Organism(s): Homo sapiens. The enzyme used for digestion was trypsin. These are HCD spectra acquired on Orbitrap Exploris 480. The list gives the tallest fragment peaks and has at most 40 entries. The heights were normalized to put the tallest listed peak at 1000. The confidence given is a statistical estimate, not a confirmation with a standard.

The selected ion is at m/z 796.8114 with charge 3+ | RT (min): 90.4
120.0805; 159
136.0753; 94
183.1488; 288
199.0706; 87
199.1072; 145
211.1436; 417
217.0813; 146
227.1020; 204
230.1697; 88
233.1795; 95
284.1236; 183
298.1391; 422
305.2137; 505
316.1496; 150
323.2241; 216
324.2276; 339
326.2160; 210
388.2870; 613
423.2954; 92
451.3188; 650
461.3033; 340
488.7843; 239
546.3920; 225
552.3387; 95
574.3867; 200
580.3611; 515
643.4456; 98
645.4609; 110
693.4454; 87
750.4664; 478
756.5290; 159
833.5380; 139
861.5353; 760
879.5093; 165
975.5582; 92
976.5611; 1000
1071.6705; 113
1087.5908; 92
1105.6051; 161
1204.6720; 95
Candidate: DTVIK(+304.21)PLLVEPEGLEK(+304.21) (almost certain)
Chemical formula: C97[13C]14H188N20[15N]4O32
Monoisotopic mass: 2387.4173 Da
Precursor mass error: -2.0 ppm
Cleavages seen: 12 of 15
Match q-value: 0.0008
Protein's organism: Homo sapiens
Residues whose order the peaks leave open: D1-T2, I4-K5, P6-L7
Assigned peaks:
ion	m/z
internal PL-28	183.1488
b2-18	199.0706
internal EP-28	199.1072
internal PL	211.1436
b2	217.0813
internal EP	227.1020
internal PEG	284.1236
b3-18	298.1391
cleaved tag	305.2137
b3	316.1496
internal PLL	324.2276
internal PLLV	423.2954
y1	451.3188
y6^2	488.7843
internal IK(+304.21)	546.3920
internal PLLVE	552.3387
y2	580.3611
internal IK(+304.21)P	643.4456
internal VIK(+304.21)	645.4609
y3	693.4454
y4	750.4664
internal IK(+304.21)PL	756.5290
a5	833.5380
b5	861.5353
y5	879.5093
y6	976.5611
b7	1071.6705
y7-18	1087.5908
y7	1105.6051
y8	1204.6720